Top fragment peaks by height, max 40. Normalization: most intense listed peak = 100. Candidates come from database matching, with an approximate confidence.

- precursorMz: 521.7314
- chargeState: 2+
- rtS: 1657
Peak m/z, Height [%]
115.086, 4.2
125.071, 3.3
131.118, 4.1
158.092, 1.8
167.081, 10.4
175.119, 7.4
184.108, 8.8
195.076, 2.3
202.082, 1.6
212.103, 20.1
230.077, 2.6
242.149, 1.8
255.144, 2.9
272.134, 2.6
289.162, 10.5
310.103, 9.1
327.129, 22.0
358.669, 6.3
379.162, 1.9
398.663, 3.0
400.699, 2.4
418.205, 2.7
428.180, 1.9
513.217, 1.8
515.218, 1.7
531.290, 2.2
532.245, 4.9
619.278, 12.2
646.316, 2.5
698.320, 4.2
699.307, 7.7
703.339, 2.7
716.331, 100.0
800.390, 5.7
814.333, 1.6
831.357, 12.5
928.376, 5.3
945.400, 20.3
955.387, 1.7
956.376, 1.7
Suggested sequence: PNDPSNENR
Probability correct: 0.99
Modified residues: none
Mass error: +0.7 ppm
Backbone bonds with an ion: 8 of 8
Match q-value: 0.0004
Protein match: Lipoprotein (metQ, Q1LDX5)
Protein positions: 134-142
Protein's organism: Cupriavidus metallidurans
Specificity: one end was not made by the enzyme
Order not fixed by the main ion series: none
What each peak is: 716.331 = y6+ | 327.129 = b3+ | 945.400 = y8+ | 212.103 = b2+ | 831.357 = y7+ | 619.278 = y5+ | 289.162 = y2+ | 310.103 = b3-NH3+ | 184.108 = a2+ | 699.307 = y6-NH3+ | 175.119 = y1+ | 358.669 = y6++ | 928.376 = y8-NH3+ | 532.245 = y4+ | 698.320 = y6-H2O+ | 418.205 = y3+ | 230.077 = ND internal | 272.134 = y2-NH3+ | 195.076 = b2-NH3+ | 428.180 = PSNE internal | 158.092 = y1-NH3+ | 513.217 = prec-NH3++ | 515.218 = y4-NH3+ | 202.082 = SN internal | 814.333 = y7-NH3+

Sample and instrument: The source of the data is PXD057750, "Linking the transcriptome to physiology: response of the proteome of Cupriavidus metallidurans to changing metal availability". Sample from Cupriavidus metallidurans CH34. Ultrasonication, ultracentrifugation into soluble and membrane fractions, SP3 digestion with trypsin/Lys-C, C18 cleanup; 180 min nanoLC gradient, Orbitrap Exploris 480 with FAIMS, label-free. Experimental condition: medium: Tris-buffered mineral salt medium with sodium gluconate. Peptides were generated by digestion with trypsin. Instrument = Orbitrap Exploris 480; fragmentation = HCD.